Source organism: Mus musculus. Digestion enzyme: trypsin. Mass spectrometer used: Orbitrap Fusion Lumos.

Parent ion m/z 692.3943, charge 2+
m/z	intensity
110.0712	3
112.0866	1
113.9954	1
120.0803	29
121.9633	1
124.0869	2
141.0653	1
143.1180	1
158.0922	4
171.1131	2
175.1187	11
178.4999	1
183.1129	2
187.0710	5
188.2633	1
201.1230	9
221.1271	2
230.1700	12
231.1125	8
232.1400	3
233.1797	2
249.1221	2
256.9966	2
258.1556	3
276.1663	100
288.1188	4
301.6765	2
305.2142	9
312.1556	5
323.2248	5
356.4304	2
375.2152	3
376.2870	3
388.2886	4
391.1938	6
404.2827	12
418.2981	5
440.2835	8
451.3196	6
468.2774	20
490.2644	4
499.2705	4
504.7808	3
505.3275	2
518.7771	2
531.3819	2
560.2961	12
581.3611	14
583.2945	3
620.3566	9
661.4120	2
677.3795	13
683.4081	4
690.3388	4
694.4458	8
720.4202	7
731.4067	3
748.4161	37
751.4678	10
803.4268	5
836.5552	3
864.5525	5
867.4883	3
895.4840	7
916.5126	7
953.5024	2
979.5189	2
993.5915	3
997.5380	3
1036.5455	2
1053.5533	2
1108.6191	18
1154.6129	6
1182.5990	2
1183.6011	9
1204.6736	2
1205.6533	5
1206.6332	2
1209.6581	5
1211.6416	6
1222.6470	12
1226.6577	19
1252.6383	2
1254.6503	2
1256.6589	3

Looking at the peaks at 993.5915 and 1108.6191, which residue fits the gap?
The separation is 115.0276, consistent with aspartate (D) at residue mass 115.0269.

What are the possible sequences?
(+304.21)-YLLGLEDTR (99%)

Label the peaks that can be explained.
{"175.1187": "y1", "276.1663": "y2", "391.1938": "y3", "690.3388": "y6", "803.4268": "y7", "916.5126": "y8", "468.2774": "b1", "581.3611": "b2", "694.4458": "b3", "751.4678": "b4", "864.5525": "b5", "993.5915": "b6", "1108.6191": "b7", "1209.6581": "b8", "158.0922": "y1-NH3", "258.1556": "y2-H2O", "440.2835": "a1", "836.5552": "a5", "112.0866": "Imm-R-NH3", "305.2142": "intact tag"}

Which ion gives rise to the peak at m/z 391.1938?
m/z 391.1938 corresponds to y3, i.e. the last 3 residues (DTR), charge 1+.

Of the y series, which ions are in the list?
y1, y2, y3, y6, y7 and y8.